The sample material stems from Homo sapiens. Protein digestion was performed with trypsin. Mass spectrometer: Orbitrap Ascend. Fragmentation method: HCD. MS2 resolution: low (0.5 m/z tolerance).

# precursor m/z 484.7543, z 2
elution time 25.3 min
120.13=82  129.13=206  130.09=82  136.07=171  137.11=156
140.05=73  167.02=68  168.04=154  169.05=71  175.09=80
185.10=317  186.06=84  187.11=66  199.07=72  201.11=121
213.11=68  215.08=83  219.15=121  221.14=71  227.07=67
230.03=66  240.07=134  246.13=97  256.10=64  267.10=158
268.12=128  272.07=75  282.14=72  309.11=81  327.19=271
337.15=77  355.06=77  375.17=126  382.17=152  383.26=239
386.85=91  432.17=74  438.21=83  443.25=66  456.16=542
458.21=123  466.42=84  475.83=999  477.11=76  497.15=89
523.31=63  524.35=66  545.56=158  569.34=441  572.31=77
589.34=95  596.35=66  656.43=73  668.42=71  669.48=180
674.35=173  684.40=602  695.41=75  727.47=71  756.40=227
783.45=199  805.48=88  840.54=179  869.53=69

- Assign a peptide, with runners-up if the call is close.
  QGVDIEAAR[Label:13C(6)15N(4)]
Est. probability: 0.99

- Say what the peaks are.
  y1 (185.10); y2 (256.10); y3 (327.19); y4 (456.16); y5 (569.34); y6 (684.40); y7 (783.45); y8 (840.54); b2 (186.06); y3-H2O (309.11); y4-H2O (438.21); b2-H2O (168.04); b3-H2O (267.10); b4-H2O (382.17); b7-H2O (695.41); a8 (756.40); b4-NH3 or y7-H2O++ (383.26); parent-H2O++ (475.83)

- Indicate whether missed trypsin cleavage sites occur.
  Count: 0.

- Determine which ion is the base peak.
  The ion parent-H2O++ accounts for m/z 475.83: the whole peptide after loss of water.